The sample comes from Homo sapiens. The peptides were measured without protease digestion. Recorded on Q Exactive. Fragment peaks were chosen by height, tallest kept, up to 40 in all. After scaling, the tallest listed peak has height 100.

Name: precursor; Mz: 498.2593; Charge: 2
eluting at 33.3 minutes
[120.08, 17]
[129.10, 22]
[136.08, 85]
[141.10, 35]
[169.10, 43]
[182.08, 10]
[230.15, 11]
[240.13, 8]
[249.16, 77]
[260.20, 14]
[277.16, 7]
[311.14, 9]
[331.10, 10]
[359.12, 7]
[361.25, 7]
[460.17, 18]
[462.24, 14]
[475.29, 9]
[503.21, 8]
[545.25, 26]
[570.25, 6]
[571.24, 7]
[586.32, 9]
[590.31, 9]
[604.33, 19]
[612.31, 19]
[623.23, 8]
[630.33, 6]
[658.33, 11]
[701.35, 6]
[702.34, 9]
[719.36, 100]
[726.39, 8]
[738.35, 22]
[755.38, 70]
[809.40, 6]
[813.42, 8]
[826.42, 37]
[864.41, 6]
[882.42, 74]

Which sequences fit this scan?
LYDENTKL, probability 0.99

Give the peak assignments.
260.20 y2; 361.25 y3; 475.29 y4; 604.33 y5; 719.36 y6; 882.42 y7; 277.16 b2; 864.41 b7; 586.32 y5-H2O; 701.35 y6-H2O; 702.34 y6-NH3; 503.21 b4-H2O; 249.16 a2; 230.15 internal-TK; 359.12 internal-DEN; 460.17 internal-DENT; 136.08 imm. Y
Probable co-eluting peptide: APAPIHNQF (2+, m/z 497.76): 169.10 b2; 240.13 b3; 545.25 y4; 658.33 y5; 755.38 y6; 826.42 y7